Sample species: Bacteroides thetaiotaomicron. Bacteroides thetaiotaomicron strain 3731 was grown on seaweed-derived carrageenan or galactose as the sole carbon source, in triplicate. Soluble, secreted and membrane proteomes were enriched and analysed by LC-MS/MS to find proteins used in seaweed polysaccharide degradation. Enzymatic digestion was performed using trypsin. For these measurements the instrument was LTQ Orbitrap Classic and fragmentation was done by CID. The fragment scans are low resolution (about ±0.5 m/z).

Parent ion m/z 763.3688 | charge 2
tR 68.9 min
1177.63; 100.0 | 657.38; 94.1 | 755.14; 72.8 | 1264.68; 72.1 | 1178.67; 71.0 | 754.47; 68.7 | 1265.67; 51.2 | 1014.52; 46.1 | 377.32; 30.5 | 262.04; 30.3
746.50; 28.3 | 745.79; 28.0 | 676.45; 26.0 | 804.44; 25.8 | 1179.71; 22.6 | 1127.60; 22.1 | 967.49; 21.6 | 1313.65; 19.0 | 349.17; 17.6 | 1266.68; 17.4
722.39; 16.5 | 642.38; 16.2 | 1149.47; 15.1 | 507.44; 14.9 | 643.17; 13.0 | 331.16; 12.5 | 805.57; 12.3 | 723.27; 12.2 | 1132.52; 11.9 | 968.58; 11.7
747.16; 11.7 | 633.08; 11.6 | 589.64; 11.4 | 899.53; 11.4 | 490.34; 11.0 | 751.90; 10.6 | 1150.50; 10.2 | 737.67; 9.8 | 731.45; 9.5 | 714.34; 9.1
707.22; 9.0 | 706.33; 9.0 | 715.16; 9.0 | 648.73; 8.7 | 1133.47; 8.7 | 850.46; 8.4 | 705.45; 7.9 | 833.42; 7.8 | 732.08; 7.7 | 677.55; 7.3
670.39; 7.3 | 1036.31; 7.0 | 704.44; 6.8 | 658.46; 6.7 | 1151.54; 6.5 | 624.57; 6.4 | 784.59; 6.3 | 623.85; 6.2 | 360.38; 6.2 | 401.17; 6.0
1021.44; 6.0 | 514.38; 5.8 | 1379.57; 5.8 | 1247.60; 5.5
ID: NM(ox)SPLYQWLTEK, almost certain
Modified residues: oxidation on M2
Order not shown by the fragments: P4-L5, T10-E11
Explained peaks: b2 262.04; b3-H2O 331.16; b3 349.17; y3 377.32; y4 490.34; y10-H2O^2+ 623.85; y10^2+ 633.08; y5 676.45; y5 13C 677.55; b6-H2O 704.44; b6-NH3 705.45; y11^2+ 706.33; b6 722.39; prec-H2O^2+ 754.47; y6 804.44; y6 13C 805.57; b7-NH3 833.42; b7 850.46; y7 967.49; y7 13C 968.58; b9-NH3 1132.52; b9-NH3 13C 1133.47; b9 1149.47; b9 13C 1150.50; y9 1177.63; y9 13C 1178.67; y10-NH3 1247.60; y10 1264.68; y10 13C 1265.67; b11 1379.57